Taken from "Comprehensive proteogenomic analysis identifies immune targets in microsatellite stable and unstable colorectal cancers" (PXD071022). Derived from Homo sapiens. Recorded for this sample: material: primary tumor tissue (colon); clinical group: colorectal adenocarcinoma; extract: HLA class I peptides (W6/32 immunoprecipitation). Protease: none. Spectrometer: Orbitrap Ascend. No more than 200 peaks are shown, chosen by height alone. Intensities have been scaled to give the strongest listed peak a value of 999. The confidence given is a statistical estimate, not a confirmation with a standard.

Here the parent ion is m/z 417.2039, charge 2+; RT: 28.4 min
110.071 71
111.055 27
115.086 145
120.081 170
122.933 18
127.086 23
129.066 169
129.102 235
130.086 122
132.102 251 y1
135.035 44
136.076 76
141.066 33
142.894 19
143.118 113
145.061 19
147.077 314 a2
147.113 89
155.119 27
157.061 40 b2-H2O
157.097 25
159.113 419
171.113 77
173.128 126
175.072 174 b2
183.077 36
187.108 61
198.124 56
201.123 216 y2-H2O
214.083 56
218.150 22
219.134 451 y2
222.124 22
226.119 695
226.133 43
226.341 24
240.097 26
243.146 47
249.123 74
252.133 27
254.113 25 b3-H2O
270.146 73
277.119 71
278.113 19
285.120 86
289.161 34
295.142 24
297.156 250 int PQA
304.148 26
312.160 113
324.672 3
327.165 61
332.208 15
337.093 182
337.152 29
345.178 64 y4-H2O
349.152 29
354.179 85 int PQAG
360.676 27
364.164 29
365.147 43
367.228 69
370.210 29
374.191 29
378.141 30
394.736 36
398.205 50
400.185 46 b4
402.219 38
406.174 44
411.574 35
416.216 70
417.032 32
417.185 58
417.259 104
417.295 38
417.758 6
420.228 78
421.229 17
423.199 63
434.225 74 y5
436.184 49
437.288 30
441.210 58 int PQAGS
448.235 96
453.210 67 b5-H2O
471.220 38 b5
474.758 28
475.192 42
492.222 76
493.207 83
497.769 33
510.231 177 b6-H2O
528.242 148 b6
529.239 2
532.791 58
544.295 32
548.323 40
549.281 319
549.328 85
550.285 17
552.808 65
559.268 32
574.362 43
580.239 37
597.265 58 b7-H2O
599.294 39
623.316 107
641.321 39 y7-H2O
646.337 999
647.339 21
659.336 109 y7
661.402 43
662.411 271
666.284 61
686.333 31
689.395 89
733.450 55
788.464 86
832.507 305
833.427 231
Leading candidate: SSPQAGSSL - confident
Formula: C33H56N10O15
Theoretical neutral mass: 832.3927 Da
Precursor mass error: +0.7 ppm
Intensity explained: 24%
Cleavages seen: 6 of 8
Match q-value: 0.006
From protein: DNA-binding protein RFXANK (RFXANK, O14593)
Organism: Homo sapiens
Neutral mass: 832.393 Da
Order not shown by the fragments: P3-Q4